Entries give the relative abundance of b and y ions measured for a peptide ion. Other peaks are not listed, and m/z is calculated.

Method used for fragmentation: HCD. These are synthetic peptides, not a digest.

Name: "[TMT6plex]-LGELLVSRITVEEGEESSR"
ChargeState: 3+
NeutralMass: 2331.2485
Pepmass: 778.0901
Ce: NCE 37
mz: [175.12, 262.15, 343.25, 349.18, 400.28, 478.23, 529.32, 549.35, 642.40, 656.41, 664.29, 705.95, 755.49, 770.47, 793.33, 834.99, 854.55, 863.50, 902.48, 922.37, 928.02, 941.59, 992.54, 995.51, 1021.44, 1079.58, 1122.49, 1235.57]
I: [80, 16, 56, 64, 20, 64, 64, 56, 96, 32, 60, 12, 100, 64, 56, 72, 48, 44, 48, 40, 76, 16, 36, 60, 20, 40, 28, 28]
annotation: ["y1", "y2", "b1", "y3", "b2", "y4", "b3", "b8(2+)", "b4", "b10(2+)", "y6", "b11(2+)", "b5", "b12(2+)", "y7", "b13(2+)", "b6", "b14(2+)", "y16(2+)", "y8", "b15(2+)", "b7", "b16(2+)", "y18(2+)", "y9", "b18(2+)", "y10", "y11"]

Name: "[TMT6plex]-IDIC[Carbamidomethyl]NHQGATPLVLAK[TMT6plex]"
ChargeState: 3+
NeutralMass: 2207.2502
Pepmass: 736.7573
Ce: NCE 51
mz: [343.25, 376.28, 447.31, 458.28, 491.75, 555.78, 560.40, 571.37, 584.29, 659.47, 731.40, 845.44, 982.50]
I: [17, 19, 17, 100, 8, 2, 11, 23, 2, 4, 18, 19, 1]
annotation: ["b1", "y1", "y2", "b2", "b6(2+)", "b7(2+)", "y3", "b3", "b8(2+)", "y4", "b4", "b5", "b6"]

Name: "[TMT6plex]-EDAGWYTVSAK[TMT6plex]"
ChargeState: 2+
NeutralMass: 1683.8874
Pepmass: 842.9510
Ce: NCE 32
mz: [359.21, 376.28, 447.31, 474.24, 534.34, 545.28, 602.30, 633.41, 734.46, 788.38, 897.52, 951.44, 1052.49, 1083.60, 1140.63, 1151.56, 1211.66, 1238.59, 1309.63, 1326.69]
I: [26, 43, 29, 100, 72, 30, 39, 28, 44, 49, 45, 39, 31, 14, 20, 23, 35, 16, 10, 17]
annotation: ["b1", "y1", "y2", "b2", "y3", "b3", "b4", "y4", "y5", "b5", "y6", "b6", "b7", "y7", "y8", "b8", "y9", "b9", "b10", "y10"]

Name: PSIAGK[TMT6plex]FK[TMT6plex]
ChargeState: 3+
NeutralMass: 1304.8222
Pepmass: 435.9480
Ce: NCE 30
mz: [185.09, 298.18, 369.21, 376.28, 392.25, 440.80, 469.32, 504.83, 523.34, 561.38, 604.89, 783.49]
I: [30, 7, 2, 7, 1, 5, 54, 100, 8, 57, 98, 1]
annotation: ["b2", "b3", "b4", "y1", "b6(2+)", "y3(2+)", "y4(2+)", "y5(2+)", "y2", "y6(2+)", "y7(2+)", "b6"]

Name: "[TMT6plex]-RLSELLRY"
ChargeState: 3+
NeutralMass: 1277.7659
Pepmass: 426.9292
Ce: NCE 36
mz: [182.08, 193.64, 250.18, 293.70, 338.18, 358.22, 414.76, 451.27, 471.30, 564.35, 693.39, 715.43, 780.43, 828.51, 893.51, 941.60]
I: [15, 37, 7, 5, 18, 100, 62, 63, 41, 70, 28, 23, 31, 27, 15, 4]
annotation: ["y1", "b1(2+)", "b2(2+)", "b3(2+)", "y2", "b4(2+)", "b5(2+)", "y3", "b6(2+)", "y4", "y5", "b4", "y6", "b5", "y7", "b6"]

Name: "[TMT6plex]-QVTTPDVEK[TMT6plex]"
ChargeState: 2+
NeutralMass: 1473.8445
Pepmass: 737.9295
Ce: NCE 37
mz: [358.23, 376.28, 457.30, 505.32, 558.34, 604.39, 659.39, 719.41, 816.47, 871.47, 917.51, 970.54, 1018.56, 1099.58, 1117.63]
I: [100, 52, 47, 21, 38, 54, 39, 5, 80, 31, 16, 7, 29, 8, 26]
annotation: ["b1", "y1", "b2", "y2", "b3", "y3", "b4", "y4", "y5", "b6", "y6", "b7", "y7", "b8", "y8"]

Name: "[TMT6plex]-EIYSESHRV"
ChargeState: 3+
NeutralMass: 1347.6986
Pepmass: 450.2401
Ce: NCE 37
mz: [206.13, 249.64, 274.19, 357.68, 359.21, 411.25, 472.30, 498.28, 627.32, 635.36, 714.35, 722.39, 851.43, 877.42]
I: [10, 10, 9, 2, 83, 18, 100, 47, 20, 29, 33, 11, 3, 3]
annotation: ["y3(2+)", "y4(2+)", "y2", "y6(2+)", "b1", "y3", "b2", "y4", "y5", "b3", "y6", "b4", "b5", "y7"]

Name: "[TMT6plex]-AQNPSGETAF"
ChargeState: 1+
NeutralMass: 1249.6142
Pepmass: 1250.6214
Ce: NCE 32
mz: [301.21, 429.27, 543.31, 640.36, 708.32, 727.39, 784.42, 822.36, 913.46, 950.42, 1014.51, 1085.54]
I: [21, 48, 100, 10, 23, 21, 14, 3, 54, 2, 35, 28]
annotation: ["b1", "b2", "b3", "b4", "y7", "b5", "b6", "y8", "b7", "y9", "b8", "b9"]

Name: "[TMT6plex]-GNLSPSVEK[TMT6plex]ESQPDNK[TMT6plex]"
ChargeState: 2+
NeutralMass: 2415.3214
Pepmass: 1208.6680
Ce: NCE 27
mz: [287.19, 376.28, 401.23, 490.32, 514.32, 601.35, 605.35, 685.91, 702.40, 750.43, 766.92, 785.44, 793.94, 816.45, 830.46, 857.97, 884.50, 908.50, 917.49, 952.01, 964.01, 1008.55, 1013.55, 1021.03, 1046.53, 1065.58, 1370.80, 1403.79, 1499.85, 1532.83, 1586.88, 1631.90, 1714.94, 1718.93, 1815.99, 1903.02, 1927.02]
I: [4, 17, 14, 100, 26, 57, 2, 1, 83, 5, 3, 8, 2, 3, 7, 15, 13, 33, 24, 14, 40, 6, 19, 10, 11, 8, 10, 15, 16, 9, 7, 3, 26, 2, 21, 7, 25]
annotation: ["b1", "y1", "b2", "y2", "b3", "b4", "y3", "b9(2+)", "y4", "b10(2+)", "y9(2+)", "b6", "b11(2+)", "y10(2+)", "y5", "b12(2+)", "b7", "y12(2+)", "y6", "y13(2+)", "b14(2+)", "y14(2+)", "b8", "b15(2+)", "y7", "y15(2+)", "b9", "y8", "b10", "y9", "b11", "y10", "b12", "y11", "y12", "y13", "b14"]

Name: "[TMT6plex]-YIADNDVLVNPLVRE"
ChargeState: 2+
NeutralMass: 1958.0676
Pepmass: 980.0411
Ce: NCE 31
mz: [304.16, 393.23, 403.23, 506.32, 516.31, 577.35, 613.37, 692.38, 727.41, 806.42, 826.48, 906.51, 921.45, 939.56, 1020.52, 1038.63, 1133.60, 1153.66, 1232.67, 1267.70, 1346.72, 1382.73, 1453.76, 1566.85]
I: [13, 100, 6, 65, 1, 28, 35, 87, 29, 8, 12, 25, 56, 16, 23, 47, 15, 6, 17, 33, 9, 7, 13, 5]
annotation: ["y2", "b1", "y3", "b2", "y4", "b3", "y5", "b4", "y6", "b5", "y7", "b14(2+)", "b6", "y8", "b7", "y9", "b8", "y10", "b9", "y11", "b10", "y12", "y13", "y14"]

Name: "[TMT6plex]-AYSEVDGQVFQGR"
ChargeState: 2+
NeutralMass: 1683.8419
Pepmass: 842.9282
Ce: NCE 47
mz: [175.12, 232.14, 301.21, 360.20, 464.27, 507.27, 551.30, 606.34, 680.35, 734.39, 779.41, 791.42, 894.44, 906.44, 951.46, 1005.51, 1079.52, 1134.55, 1221.59, 1384.65]
I: [55, 21, 94, 12, 46, 13, 37, 8, 100, 3, 19, 65, 37, 3, 17, 3, 11, 1, 2, 2]
annotation: ["y1", "y2", "b1", "y3", "b2", "y4", "b3", "y5", "b4", "y6", "b5", "y7", "b6", "y8", "b7", "y9", "b8", "y10", "y11", "y12"]

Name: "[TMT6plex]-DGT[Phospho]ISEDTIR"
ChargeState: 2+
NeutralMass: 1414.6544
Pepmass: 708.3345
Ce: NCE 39
mz: [175.12, 288.20, 345.20, 389.25, 402.22, 504.28, 633.32, 720.35, 783.35, 833.44, 1027.42]
I: [76, 12, 36, 100, 13, 25, 4, 16, 1, 21, 3]
annotation: ["y1", "y2", "b1", "y3", "b2", "y4", "y5", "y6", "b5", "y7", "b7"]